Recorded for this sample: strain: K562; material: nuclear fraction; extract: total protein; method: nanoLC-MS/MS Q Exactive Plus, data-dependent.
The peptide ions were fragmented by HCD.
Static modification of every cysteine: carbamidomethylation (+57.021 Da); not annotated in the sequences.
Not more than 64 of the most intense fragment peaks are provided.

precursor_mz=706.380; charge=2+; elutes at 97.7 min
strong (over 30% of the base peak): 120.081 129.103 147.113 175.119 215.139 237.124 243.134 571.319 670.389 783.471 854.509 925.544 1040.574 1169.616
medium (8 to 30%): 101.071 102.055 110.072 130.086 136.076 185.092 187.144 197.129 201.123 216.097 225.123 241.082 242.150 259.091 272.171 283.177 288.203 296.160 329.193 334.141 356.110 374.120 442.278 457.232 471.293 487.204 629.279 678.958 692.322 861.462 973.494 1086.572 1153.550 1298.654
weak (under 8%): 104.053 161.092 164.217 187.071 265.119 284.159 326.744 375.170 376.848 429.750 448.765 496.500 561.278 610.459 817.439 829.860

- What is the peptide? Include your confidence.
  IEEDAALVEIGPR
How sure: 90%

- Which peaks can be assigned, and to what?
  imm(E) at 102.055, y1 at 175.119, int. DA at 187.071, a2 at 215.139, b2-H2O at 225.123, int. EE-H2O at 241.082, b2 at 243.134, int. EE at 259.091, y2 at 272.171, y3 at 329.193, int. EED-H2O at 356.110, int. EED at 374.120, y4 at 442.278, b4 at 487.204, y5 at 571.319, b6 at 629.279, y6 at 670.389, y7 at 783.471, y8 at 854.509, y9 at 925.544, y10 at 1040.574, y11 at 1169.616, y12 at 1298.654

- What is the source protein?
  Ribosome biogenesis protein BRX1 homolog (BRIX1, Q8TDN6), residues 223 to 235.

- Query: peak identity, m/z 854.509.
  The peak at m/z 854.509 belongs to y8, i.e. the last 8 residues (ALVEIGPR), charge 1+.

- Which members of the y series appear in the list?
  y1, y2, y3, y4, y5, y6, y7, y8, y9, y10, y11 and y12.

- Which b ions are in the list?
  b2, b4 and b6.